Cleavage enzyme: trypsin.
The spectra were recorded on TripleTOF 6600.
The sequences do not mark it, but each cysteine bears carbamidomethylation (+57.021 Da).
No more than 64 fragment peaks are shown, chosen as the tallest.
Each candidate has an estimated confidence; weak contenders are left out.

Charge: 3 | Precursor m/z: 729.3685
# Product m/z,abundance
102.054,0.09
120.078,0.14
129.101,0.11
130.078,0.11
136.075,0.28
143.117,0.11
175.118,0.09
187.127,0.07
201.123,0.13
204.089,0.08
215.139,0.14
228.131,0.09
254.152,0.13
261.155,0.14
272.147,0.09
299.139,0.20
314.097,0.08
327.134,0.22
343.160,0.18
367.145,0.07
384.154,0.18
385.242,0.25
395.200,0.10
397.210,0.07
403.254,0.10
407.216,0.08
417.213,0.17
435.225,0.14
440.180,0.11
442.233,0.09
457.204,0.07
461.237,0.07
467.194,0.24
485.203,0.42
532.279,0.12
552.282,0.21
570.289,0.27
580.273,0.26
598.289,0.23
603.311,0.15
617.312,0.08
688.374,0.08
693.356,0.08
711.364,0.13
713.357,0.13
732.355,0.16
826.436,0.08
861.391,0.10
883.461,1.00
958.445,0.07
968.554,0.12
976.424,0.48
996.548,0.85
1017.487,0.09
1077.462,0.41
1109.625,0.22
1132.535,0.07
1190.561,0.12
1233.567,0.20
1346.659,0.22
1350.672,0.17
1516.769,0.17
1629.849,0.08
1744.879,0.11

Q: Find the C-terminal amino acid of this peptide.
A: K, that is, lysine.

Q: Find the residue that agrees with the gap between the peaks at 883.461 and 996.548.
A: Spacing 113.087 -> leucine or isoleucine (L/I), residue mass 113.084.

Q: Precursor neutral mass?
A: In daltons, 2185.084, from (m/z − 1.00728) × 3.

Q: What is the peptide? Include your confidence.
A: RLNDVDLGILTDEEAAEANK
Est. probability: 99%
Also possible: none

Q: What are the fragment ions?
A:
102.054,Imm-E
129.101,y1-H2O
261.155,y2
343.160,int LND
385.242,int GILT
442.233,b8++
461.237,y4
532.279,y5
603.311,y6
713.357,b6
732.355,y7
826.436,b7
861.391,y8
883.461,b8
968.554,a9
976.424,y9
996.548,b9
1077.462,y10
1109.625,b10
1190.561,y11